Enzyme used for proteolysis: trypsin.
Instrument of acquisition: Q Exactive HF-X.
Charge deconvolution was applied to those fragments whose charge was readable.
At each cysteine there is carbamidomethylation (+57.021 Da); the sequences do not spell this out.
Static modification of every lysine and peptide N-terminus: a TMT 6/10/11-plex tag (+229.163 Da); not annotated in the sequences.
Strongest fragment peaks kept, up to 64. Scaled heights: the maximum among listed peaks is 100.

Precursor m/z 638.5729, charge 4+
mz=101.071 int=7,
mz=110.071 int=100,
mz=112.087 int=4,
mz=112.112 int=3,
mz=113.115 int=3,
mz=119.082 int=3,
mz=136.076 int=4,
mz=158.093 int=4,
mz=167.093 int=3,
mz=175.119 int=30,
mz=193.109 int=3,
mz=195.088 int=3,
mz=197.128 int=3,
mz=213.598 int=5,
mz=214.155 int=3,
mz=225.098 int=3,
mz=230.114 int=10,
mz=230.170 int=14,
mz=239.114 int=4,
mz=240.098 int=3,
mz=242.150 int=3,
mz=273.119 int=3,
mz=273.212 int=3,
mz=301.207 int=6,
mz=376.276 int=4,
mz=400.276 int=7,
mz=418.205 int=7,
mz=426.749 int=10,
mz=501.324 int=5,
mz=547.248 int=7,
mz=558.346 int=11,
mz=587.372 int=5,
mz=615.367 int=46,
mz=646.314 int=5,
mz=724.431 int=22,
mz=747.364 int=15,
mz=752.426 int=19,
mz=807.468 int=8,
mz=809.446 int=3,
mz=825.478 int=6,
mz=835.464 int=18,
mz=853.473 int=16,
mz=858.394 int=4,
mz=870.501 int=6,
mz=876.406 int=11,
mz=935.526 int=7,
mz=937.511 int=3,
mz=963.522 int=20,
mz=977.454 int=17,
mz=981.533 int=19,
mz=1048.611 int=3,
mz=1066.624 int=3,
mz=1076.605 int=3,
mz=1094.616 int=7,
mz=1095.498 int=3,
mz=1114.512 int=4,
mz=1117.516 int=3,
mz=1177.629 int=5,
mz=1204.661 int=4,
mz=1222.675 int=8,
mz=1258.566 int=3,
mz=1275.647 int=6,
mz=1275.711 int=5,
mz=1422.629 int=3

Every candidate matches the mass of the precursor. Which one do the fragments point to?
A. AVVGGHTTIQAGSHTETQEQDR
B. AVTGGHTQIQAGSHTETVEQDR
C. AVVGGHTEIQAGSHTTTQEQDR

Chosen: B (AVTGGHTQIQAGSHTETVEQDR). The b and y ions that match come to 5 for A, 19 for B and 5 for C.

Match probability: 0.99
Interpreted peaks: 101.071 (Q immonium) | 110.071 (H immonium) | 112.087 (R-NH3 immonium) | 158.093 (y1-NH3+) | 167.093 (int. GH-CO) | 175.119 (y1+) | 195.088 (int. GH) | 214.155 (int. QI-CO) | 225.098 (int. SH) | 230.114 (int. TQ) | 230.170 (cleaved tag) | 239.114 (int. HT) | 242.150 (int. QI) | 273.119 (y2-NH3+) | 273.212 (a1+) | 301.207 (b1+) | 400.276 (b2+) | 418.205 (y3+) | 501.324 (b3+) | 547.248 (y4+) | 558.346 (b4+) | 587.372 (a5+) | 615.367 (b5+) | 646.314 (y5+) | 724.431 (a6+) | 747.364 (y6+) | 752.426 (b6+) | 825.478 (a7+) | 835.464 (b7-H2O+) | 853.473 (b7+) | 858.394 (y7-H2O+) | 876.406 (y7+) | 963.522 (b8-H2O+) | 977.454 (y8+) | 981.533 (b8+) | 1066.624 (a9+) | 1076.605 (b9-H2O+) | 1094.616 (b9+) | 1114.512 (y9+) | 1117.516 (y21-NH3++) | 1204.661 (b10-H2O+) | 1222.675 (b10+) | 1258.566 (y11+) | 1275.711 (b11-H2O+)